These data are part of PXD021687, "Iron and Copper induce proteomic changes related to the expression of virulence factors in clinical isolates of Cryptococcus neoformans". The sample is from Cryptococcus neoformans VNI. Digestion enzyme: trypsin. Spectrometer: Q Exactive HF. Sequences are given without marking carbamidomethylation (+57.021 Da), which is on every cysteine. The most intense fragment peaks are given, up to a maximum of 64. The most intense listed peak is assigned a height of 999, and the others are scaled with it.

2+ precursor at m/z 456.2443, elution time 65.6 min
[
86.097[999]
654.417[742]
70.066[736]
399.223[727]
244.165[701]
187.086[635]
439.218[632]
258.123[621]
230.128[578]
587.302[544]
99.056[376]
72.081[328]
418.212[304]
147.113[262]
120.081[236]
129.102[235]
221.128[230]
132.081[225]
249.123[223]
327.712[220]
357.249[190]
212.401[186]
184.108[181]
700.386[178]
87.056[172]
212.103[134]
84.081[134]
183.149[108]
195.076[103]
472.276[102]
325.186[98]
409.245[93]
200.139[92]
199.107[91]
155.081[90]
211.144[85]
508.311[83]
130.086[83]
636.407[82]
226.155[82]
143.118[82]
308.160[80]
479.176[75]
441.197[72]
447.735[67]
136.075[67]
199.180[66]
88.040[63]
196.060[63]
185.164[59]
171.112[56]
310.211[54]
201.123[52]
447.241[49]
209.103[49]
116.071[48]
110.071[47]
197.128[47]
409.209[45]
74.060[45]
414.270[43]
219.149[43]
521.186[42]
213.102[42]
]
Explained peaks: 147.113 y1 +K, 244.165 y2 +P, 357.249 y3 +L, 472.276 y4 +D, 587.302 y5 +D, 700.386 y6 +L, 399.223 y7++ +P, 212.103 b2 +NP, 325.186 b3 +L, 129.102 y1-H2O, 130.086 y1-NH3, 226.155 y2-H2O, 195.076 b2-NH3, 308.160 b3-NH3, 87.056 a1, 184.108 a2, 447.241 precursor-H2O++, 447.735 precursor-NH3++, 183.149 internal-PL-CO, 211.144 internal-PL, 441.197 internal-PLDD, 70.066 imm(P), 84.081 imm(K-NH3), 86.097 imm(L/I), 88.040 imm(D)
Leading candidate: NPLDDLPK
Est. probability: 0.99
Also possible: none
Mods: none | Molecular formula: C40H66N10O14 | Intensity explained: 47% | Bond coverage: 7 of 7 | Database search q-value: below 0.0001 | Measured neutral mass: 910.474 Da